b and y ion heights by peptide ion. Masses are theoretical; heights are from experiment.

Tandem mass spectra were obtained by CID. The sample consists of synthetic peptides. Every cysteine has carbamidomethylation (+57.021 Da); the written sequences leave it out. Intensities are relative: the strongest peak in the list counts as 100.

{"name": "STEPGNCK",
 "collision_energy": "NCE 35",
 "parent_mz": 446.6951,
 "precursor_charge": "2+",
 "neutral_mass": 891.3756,
 "mz_array": [189.087,288.134,307.143,318.130,352.655,403.179,415.182,478.208,575.261,704.303],
 "intensity_array": [11,2,4,16,8,2,3,3,100,26],
 "label": ["b2","y5++","y2","b3","y6++","y7++","b4","y4","y5","y6"]}

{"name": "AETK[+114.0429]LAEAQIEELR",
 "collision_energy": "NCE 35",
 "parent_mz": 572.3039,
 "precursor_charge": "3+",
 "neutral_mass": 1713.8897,
 "mz_array": [175.119,201.087,288.203,302.135,329.182,330.190,364.701,394.219,417.246,429.738,464.740,494.259,528.770,529.777,544.273,546.288,585.312,586.320,649.833,657.357,659.372,707.388,714.354,728.394,757.912,770.896,787.431,822.434,857.436,858.468,928.473,987.511,1056.532],
 "intensity_array": [4,11,12,3,3,14,1,9,20,26,18,16,39,26,9,100,17,13,9,21,61,15,7,20,74,6,21,2,17,12,6,3,7],
 "label": ["y1","b2","y2","b3","b5++","y5++","b6++","y6++","y3","y7++","b8++","y8++","b9++","y9++","b4","y4","b10++","y10++","b11++","b5","y5","y11++","b12++","b6","y12++","b13++","y6","y13++","b7","y7","b8","y8","b9"]}

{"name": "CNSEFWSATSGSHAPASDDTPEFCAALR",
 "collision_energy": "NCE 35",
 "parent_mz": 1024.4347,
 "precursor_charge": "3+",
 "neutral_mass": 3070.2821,
 "mz_array": [359.240,362.113,430.277,433.713,482.239,491.155,532.763,590.308,638.224,647.790,726.286,737.376,761.804,775.351,810.870,824.303,845.849,866.419,879.399,889.365,911.335,922.915,946.879,951.426,963.472,982.372,994.942,1004.392,1045.466,1054.916,1064.519,1080.984,1083.420,1103.443,1124.500,1167.964,1170.452,1179.546,1217.540,1227.474,1241.498,1291.074,1294.573,1314.505,1355.596,1357.032,1381.605,1392.551,1399.112,1449.093,1451.564,1452.642,1456.133,1522.602,1549.695,1620.732,1690.691],
 "intensity_array": [2,2,2,2,7,5,4,6,5,2,3,10,5,25,6,11,7,6,9,6,8,8,10,31,70,10,45,17,47,18,20,33,4,3,100,6,2,14,88,1,5,59,14,1,20,7,13,2,38,3,3,6,2,10,15,3,2],
 "label": ["y3","b3","y4","y7++","y8++","b4","y9++","y5","b5","y11++","b13++","y6","b14++","y14++","y15++","b6","b16++","y7","y16++","b17++","b7","y17++","b18++","y18++","y8","b8","y19++","b19++","y20++","b20++","y9","y21++","b9","b21++","y22++","b22++","b10","y10","y23++","b11","b23++","y24++","y11","b12","y25++","b25++","y12","b26++","y26++","b27++","b13","y13","y27++","b14","y14","y15","b16"]}

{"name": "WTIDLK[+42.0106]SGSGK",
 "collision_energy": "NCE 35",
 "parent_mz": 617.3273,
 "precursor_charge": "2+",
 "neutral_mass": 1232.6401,
 "mz_array": [204.134,288.134,291.166,348.188,359.708,401.218,417.222,435.220,472.248,473.764,515.764,516.245,524.288,544.275,605.325,629.329,718.409,799.435,833.436,886.467,943.488,946.520,1030.520,1047.568,1087.542],
 "intensity_array": [3,26,5,13,3,3,3,52,2,9,3,17,1,2,45,6,26,8,71,3,2,100,4,12,5],
 "label": ["y2","b2","y3","y4","y7++","b3","y8++","y5","b8++","y9++","b9++","b4","y10++","b10++","y6","b5","y7","b6","y8","b7","b8","y9","b9","y10","b10"]}

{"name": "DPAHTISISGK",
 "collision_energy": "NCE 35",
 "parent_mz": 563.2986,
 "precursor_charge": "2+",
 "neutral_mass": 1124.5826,
 "mz_array": [284.124,291.166,404.250,421.183,457.259,491.282,505.785,522.231,604.366,635.315,705.414,842.473,913.510,922.463],
 "intensity_array": [2,3,1,16,8,4,100,2,5,1,12,8,2,1],
 "label": ["b3","y3","y4","b4","y9++","y5","y10++","b5","y6","b6","y7","y8","y9","b9"]}

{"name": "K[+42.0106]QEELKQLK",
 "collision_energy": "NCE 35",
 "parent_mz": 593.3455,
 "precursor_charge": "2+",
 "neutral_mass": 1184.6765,
 "mz_array": [260.197,299.171,388.255,428.214,463.751,508.293,516.350,520.293,557.257,629.434,670.341,758.477,798.436,887.520,926.494,1015.578,1039.578],
 "intensity_array": [13,32,16,17,6,3,23,8,17,25,21,30,11,100,24,9,42],
 "label": ["y2","b2","y3","b3","b7++","y8++","y4","b8++","b4","y5","b5","y6","b6","y7","b7","y8","b8"]}

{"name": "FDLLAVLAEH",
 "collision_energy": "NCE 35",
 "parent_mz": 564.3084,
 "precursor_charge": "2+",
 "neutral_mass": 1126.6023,
 "mz_array": [263.103,284.658,285.119,356.156,376.187,376.719,433.261,469.241,489.271,490.774,639.346,659.376,752.430,772.460,843.497,865.514,972.540,980.541],
 "intensity_array": [15,1,7,50,34,8,9,57,46,15,100,39,42,41,10,29,2,2],
 "label": ["b2","y5++","y2","y3","b3","y7++","y8++","y4","b4","y9++","y6","b6","y7","b7","b8","y8","b9","y9"]}

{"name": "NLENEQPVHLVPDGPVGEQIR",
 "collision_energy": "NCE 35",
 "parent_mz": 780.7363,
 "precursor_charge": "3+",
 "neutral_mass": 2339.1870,
 "mz_array": [357.177,428.238,471.220,531.254,534.278,545.304,583.812,587.796,600.262,602.326,637.330,685.857,701.394,708.883,728.321,743.370,758.418,771.881,798.447,806.944,855.468,869.942,870.973,935.495,970.495,992.516,1057.037,1067.548,1083.545,1174.585,1273.654],
 "intensity_array": [1,2,2,3,72,1,2,26,3,6,77,2,1,4,7,4,4,10,6,18,8,2,5,3,2,17,30,100,2,2,29],
 "label": ["b3","y8++","b4","b9++","y10++","y4","y11++","b10++","b5","y5","b11++","b12++","y6","y13++","b6","b13++","y14++","b14++","y7","y15++","y8","b16++","y16++","y17++","y9","y18++","y19++","y10","b20++","b10","b11"]}

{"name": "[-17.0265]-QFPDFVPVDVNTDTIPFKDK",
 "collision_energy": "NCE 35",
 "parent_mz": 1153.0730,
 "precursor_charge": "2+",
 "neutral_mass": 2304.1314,
 "mz_array": [390.235,471.187,618.256,634.356,696.854,717.324,747.440,794.914,844.449,848.488,917.983,963.515,1024.023,1064.562,1127.541,1178.605,1277.674,1342.631,1392.701,1491.769,1588.822,1687.890],
 "intensity_array": [1,21,32,37,2,16,3,21,8,14,21,3,12,4,1,12,21,1,12,2,100,3],
 "label": ["y3","b4","b5","y5","y12++","b6","y6","y14++","y15++","y7","y16++","y8","y18++","y9","b10","y10","y11","b12","y12","y13","y14","y15"]}

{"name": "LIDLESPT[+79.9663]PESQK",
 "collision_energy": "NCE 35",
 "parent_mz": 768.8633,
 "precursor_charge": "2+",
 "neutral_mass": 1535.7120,
 "mz_array": [227.175,275.171,342.202,362.203,385.160,433.686,455.286,477.202,491.246,541.724,584.329,588.299,598.266,655.779,671.361,712.321,866.366,949.428,953.398,1046.481,1082.440,1175.523,1195.524,1262.555,1310.551,1390.614],
 "intensity_array": [6,2,21,16,4,27,16,5,7,8,44,31,6,15,100,23,47,9,86,3,17,13,7,4,17,6],
 "label": ["b2","y2","b3","y3","y6++","y7++","b4","y8++","y4","y9++","b5","y5","y10++","y11++","b6","y12++","y7","b8","y8","b9","y9","b10","y10","b11","y11","b12"]}

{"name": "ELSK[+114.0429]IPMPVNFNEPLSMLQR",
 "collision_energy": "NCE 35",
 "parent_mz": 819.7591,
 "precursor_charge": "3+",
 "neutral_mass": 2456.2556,
 "mz_array": [243.134,274.155,303.178,317.671,330.166,343.198,416.262,422.739,457.244,487.260,505.771,544.282,547.302,555.305,572.304,612.326,617.816,634.334,674.838,685.388,685.860,724.372,742.882,747.418,772.898,782.441,807.403,838.418,844.471,855.930,886.945,912.472,913.481,943.487,973.514,1010.534,1021.508,1064.556,1078.050,1087.556,1108.072,1109.602,1142.079,1164.614,1223.645,1234.625,1348.668,1370.714,1613.799],
 "intensity_array": [2,1,2,1,1,1,3,14,4,3,2,4,6,5,2,3,5,14,8,32,25,3,4,5,55,9,15,7,34,2,100,7,12,13,5,3,3,3,2,8,16,4,2,4,3,2,2,1,1],
 "label": ["b2","y4++","y2","y5++","b3","b5++","y3","y7++","b7++","y8++","b8++","y9++","y4","b9++","b4","b10++","y10++","y5","y11++","b5","b11++","y12++","b12++","y6","y13++","b6","b13++","y14++","y7","b14++","y15++","b15++","b7","y16++","y8","b8","b17++","y17++","b18++","y9","y18++","b9","b19++","y19++","b10","y10","y11","b11","b13"]}

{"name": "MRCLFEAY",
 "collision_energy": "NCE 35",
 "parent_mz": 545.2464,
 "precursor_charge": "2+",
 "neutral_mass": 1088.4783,
 "mz_array": [182.081,253.118,288.149,354.670,382.161,419.191,448.180,454.710,479.726,529.229,561.264,642.313,708.332,802.344,837.375,908.412,958.445],
 "intensity_array": [50,35,5,2,9,8,2,98,1,17,27,3,39,6,67,100,1],
 "label": ["y1","y2","b2","b5++","y3","b6++","b3","b7++","y7++","y4","b4","y5","b5","y6","b6","b7","y7"]}